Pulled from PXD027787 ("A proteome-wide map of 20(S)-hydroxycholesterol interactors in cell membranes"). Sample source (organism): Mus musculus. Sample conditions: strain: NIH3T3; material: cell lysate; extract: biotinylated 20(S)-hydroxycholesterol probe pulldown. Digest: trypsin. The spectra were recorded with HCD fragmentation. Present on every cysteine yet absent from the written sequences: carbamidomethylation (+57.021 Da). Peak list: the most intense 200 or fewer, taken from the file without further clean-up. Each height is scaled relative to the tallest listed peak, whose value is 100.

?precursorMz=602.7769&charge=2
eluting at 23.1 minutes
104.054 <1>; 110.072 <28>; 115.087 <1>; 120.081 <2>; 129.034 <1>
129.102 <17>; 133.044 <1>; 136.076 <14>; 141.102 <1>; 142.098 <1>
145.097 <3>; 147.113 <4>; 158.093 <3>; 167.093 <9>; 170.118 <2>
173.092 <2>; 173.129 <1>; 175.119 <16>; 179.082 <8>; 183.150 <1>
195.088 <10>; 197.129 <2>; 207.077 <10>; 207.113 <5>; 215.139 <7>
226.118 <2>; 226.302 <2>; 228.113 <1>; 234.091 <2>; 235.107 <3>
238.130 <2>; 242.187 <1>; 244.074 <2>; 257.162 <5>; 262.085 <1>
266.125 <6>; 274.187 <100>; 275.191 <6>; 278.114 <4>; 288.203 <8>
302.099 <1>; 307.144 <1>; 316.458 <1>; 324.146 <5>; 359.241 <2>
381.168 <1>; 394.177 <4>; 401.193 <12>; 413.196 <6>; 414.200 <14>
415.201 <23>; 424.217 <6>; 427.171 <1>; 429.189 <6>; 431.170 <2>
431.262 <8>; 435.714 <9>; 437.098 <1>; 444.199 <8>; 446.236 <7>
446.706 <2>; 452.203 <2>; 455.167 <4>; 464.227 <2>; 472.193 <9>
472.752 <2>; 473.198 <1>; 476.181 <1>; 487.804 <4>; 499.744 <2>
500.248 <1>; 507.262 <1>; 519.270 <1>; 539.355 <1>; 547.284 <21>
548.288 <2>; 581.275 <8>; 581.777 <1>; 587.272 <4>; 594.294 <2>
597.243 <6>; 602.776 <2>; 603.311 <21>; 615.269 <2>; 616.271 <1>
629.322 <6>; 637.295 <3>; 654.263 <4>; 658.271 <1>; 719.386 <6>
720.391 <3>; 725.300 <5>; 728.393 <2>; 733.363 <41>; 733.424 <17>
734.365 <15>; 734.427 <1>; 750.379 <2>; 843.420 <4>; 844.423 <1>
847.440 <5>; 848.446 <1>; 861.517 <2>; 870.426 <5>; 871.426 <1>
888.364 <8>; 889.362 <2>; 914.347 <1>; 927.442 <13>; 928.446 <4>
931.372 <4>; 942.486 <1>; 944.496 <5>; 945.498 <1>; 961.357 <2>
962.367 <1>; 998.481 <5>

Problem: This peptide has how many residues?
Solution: It has 10 residues.

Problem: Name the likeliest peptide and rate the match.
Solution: [+43.0058]-YAGHWTGDVR
Confidence: strong, 90%

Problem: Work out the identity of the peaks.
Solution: 110.072 immonium H, 136.076 immonium Y, 158.093 y1-NH3, 167.093 internal-GH-CO, 175.119 y1, 179.082 a1, 195.088 internal-GH, 207.077 b1, 257.162 y2-NH3, 266.125 internal-AGH, 274.187 y2, 275.191 y2 isotope, 278.114 b2, 307.144 a3, 324.146 internal-HW, 381.168 internal-GHW, 435.714 y7++, 444.199 a4, 446.236 y4, 452.203 internal-AGHW, 464.227 y8++, 472.193 b4, 473.198 b4 isotope, 499.744 y9++, 500.248 y9++ isotope, 547.284 y5, 548.288 y5 isotope, 602.776 precursor++, 658.271 b5, 733.363 y6, 734.365 y6 isotope, 870.426 y7, 871.426 y7 isotope, 927.442 y8, 928.446 y8 isotope, 931.372 b8, 998.481 y9

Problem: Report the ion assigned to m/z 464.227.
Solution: At m/z 464.227: y8++, corresponding to the last 8 residues (GHWTGDVR), charge 2+.